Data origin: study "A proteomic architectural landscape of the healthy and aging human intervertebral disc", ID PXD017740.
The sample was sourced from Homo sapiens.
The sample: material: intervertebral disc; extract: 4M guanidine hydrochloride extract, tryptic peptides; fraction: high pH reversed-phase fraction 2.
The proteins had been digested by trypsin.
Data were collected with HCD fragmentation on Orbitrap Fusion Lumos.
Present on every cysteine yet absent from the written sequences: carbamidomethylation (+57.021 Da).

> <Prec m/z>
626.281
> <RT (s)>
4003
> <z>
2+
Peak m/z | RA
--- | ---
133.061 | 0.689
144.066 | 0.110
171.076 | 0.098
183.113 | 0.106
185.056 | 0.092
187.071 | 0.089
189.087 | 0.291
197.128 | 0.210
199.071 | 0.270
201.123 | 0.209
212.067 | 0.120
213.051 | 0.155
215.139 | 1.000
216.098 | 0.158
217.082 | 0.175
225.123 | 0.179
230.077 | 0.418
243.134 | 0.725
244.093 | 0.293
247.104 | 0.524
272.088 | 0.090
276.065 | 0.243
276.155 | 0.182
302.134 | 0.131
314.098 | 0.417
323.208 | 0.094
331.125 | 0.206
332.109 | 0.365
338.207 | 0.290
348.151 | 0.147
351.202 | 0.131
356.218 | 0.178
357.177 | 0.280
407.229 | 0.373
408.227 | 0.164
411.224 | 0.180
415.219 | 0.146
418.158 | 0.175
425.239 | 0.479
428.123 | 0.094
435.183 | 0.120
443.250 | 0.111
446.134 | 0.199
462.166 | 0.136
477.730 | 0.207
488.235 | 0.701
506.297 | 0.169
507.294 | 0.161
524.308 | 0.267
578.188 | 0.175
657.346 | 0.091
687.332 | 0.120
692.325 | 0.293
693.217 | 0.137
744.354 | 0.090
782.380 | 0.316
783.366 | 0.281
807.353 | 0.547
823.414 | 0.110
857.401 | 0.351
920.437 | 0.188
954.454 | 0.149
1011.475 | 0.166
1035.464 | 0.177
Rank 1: EILSVDCSTNN - 99%
Chemical formula: C49H82N14O22S | Matched intensity: 41% | Bonds covered: 8 of 10 | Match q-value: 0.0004 | Neutral mass: 1250.547 Da
Ion assignments: 133.061: y1, 247.104: y2, 348.151: y3, 435.183: y4, 243.134: b2, 356.218: b3, 443.250: b4, 657.346: b6, 230.077: y2-NH3, 331.125: y3-NH3, 418.158: y4-NH3, 578.188: y5-NH3, 693.217: y6-NH3, 225.123: b2-H2O, 338.207: b3-H2O, 425.239: b4-H2O, 524.308: b5-H2O, 215.139: a2, 302.134: int(SVD), 415.219: int(LSVD), 462.166: int(SVDC)